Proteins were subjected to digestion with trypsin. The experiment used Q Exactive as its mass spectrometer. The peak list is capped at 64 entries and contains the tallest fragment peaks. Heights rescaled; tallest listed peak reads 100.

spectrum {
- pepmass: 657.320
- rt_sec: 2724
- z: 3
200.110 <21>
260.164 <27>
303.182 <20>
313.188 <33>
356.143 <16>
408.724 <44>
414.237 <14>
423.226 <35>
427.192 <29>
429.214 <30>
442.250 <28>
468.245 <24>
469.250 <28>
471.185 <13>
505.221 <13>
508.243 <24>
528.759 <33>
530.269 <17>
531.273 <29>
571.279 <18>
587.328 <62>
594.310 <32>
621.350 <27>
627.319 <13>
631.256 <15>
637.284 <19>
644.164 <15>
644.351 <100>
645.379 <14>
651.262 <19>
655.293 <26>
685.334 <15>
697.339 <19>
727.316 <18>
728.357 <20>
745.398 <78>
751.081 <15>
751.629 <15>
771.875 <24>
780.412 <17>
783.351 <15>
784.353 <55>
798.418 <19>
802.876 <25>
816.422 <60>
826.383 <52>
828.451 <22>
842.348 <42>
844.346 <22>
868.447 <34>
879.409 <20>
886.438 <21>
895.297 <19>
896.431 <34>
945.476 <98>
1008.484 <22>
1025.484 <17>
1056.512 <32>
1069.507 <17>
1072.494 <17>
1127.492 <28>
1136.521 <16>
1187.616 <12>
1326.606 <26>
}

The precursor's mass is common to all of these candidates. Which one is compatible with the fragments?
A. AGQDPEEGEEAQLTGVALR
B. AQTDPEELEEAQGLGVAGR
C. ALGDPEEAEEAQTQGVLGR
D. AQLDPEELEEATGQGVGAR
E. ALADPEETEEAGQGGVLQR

Answer: D (AQLDPEELEEATGQGVGAR). b and y ions that find a matching peak: 0 for A, 1 for B, 3 for C, 15 for D and 2 for E.

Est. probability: 99%
Marked peaks: 303.182: y3, 313.188: b3, 408.724: y9^2+, 508.243: b5-NH3, 528.759: y11-H2O^2+, 587.328: y6, 594.310: y12^2+, 627.319: y7-NH3, 637.284: b6-NH3, 644.351: y7, 727.316: PEELEE internal, 728.357: y8-NH3, 745.398: y8, 771.875: y15^2+, 783.351: b7, 798.418: y9-H2O, 816.422: y9, 868.447: a8, 879.409: b8-NH3, 896.431: b8, 945.476: y10, 1025.484: b9, 1056.512: y11-H2O, 1136.521: b10-H2O, 1187.616: y12, 1326.606: b12